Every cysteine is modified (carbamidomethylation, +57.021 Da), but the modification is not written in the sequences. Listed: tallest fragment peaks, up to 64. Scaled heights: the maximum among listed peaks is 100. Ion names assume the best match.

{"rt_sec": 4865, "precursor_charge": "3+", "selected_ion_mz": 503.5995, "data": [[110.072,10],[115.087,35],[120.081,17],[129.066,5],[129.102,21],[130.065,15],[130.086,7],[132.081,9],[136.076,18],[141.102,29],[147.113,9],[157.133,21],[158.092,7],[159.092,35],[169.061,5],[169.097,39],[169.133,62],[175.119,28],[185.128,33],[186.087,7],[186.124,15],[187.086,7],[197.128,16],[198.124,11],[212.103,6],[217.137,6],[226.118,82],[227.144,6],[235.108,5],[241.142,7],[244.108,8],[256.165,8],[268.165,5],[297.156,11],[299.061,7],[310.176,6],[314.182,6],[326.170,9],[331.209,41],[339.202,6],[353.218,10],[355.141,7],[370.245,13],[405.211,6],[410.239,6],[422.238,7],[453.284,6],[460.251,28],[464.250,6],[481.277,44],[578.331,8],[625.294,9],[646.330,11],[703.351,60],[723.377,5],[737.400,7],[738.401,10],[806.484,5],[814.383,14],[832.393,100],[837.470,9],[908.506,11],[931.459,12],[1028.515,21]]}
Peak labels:
- 175.12: y1
- 331.21: y3
- 460.25: y4
- 646.33: y5
- 703.35: y6
- 832.39: y7
- 931.46: y8
- 1028.52: y9
- 185.13: b2
- 256.17: b3
- 353.22: b4
- 481.28: b5
- 578.33: b6
- 158.09: y1-NH3
- 314.18: y3-NH3
- 814.38: y7-H2O
- 464.25: b5-NH3
- 157.13: a2
- 453.28: a5
- 141.10: int(AP-CO)
- 169.10: int(AP)
- 169.13: int(PV-CO)
- 197.13: int(PV)
- 198.12: int(PQ-CO)
- 226.12: int(PQ)
- 244.11: int(GW)
- 297.16: int(APQ)
- 326.17: int(PVE)
- 422.24: int(PQPV)
- 159.09: imm W
Ranked matches:
1. LAAPQPVEGWEGVR (99%)
Modifications: none
Precursor mass error: -1.1 ppm
Intensity explained: 71%
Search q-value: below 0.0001
Protein match: Carboxylesterase 2b (ces2b, A0A8P4GEB0)
Taxon: Dicentrarchus labrax
Precursor neutral mass: 1507.777 Da
Order taken from the database: L1-A2, G12-V13

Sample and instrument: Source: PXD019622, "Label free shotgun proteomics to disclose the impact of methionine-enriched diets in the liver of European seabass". The origin of the sample is Dicentrarchus labrax. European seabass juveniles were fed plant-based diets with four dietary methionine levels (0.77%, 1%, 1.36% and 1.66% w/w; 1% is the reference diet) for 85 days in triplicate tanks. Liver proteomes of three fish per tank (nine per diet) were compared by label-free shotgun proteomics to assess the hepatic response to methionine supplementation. Conditions of this sample: material: liver; time: 85 days of feeding. The peptides come from proteins digested with trypsin. For these measurements the instrument was Q Exactive.